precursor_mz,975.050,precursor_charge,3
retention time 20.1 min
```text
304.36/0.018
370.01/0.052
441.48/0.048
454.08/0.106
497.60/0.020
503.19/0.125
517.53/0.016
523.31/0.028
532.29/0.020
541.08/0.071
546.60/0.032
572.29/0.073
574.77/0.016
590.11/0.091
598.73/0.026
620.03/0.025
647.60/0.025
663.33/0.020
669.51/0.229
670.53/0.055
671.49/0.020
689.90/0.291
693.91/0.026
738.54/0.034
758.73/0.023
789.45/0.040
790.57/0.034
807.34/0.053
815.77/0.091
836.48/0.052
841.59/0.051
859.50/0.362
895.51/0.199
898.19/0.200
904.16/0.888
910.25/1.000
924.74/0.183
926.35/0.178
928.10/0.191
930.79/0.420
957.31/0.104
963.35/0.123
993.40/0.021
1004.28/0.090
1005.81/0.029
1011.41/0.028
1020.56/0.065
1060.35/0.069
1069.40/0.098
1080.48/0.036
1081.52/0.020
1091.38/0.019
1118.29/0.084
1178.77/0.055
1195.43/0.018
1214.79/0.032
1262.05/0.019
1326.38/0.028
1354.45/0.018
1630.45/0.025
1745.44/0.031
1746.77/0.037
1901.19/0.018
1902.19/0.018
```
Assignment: [TMT6plex]-VSTGDTS[Phospho]PC[Carbamidomethyl]GTEEDSSPAS[Phospho]PMHER (0.80); or [TMT6plex]-VSTGDTS[Phospho]PC[Carbamidomethyl]GTEEDSS[Phospho]PASPMHER (0.10)
Protein match: Uncharacterized protein KIAA0930 (KIAA0930, Q6ICG6)
Protein's organism: Homo sapiens
Observed mass: 2922.128 Da
Labelled peaks for the first candidate: y7++ or y8-H3PO4++ at 454.08, y8++ at 503.19, y4 at 572.29, y10++ at 590.11, y5 at 669.51, y5 M+1 at 670.53, b13++ at 815.77, y6 at 836.48, b7-H3PO4 at 859.50, y16-H2O++ at 926.35, b7 at 957.31, y9-H3PO4 at 993.40, y8 at 1004.28, y19-H3PO4++ at 1069.40, y10-H3PO4 at 1080.48, y10-H3PO4 M+1 at 1081.52, y9 at 1091.38, y19++ at 1118.29, y11-H3PO4 at 1195.43, b23-H3PO4++ at 1326.38, b13 at 1630.45

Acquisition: Taxon: Homo sapiens. Conditions of this sample: strain: ALL-5 primary acute lymphoblastic leukemia cells; material: cells (G1 phase, elutriated); health: acute lymphoblastic leukemia; medium: Iscove's Modified Dulbecco's Medium with supplements; extract: phosphopeptide enriched (TiO2 and Fe-NTA). Proteolysis was carried out with trypsin. Measurements were performed with Orbitrap Fusion Lumos as the instrument. The fragment scans are low resolution (about ±0.5 m/z).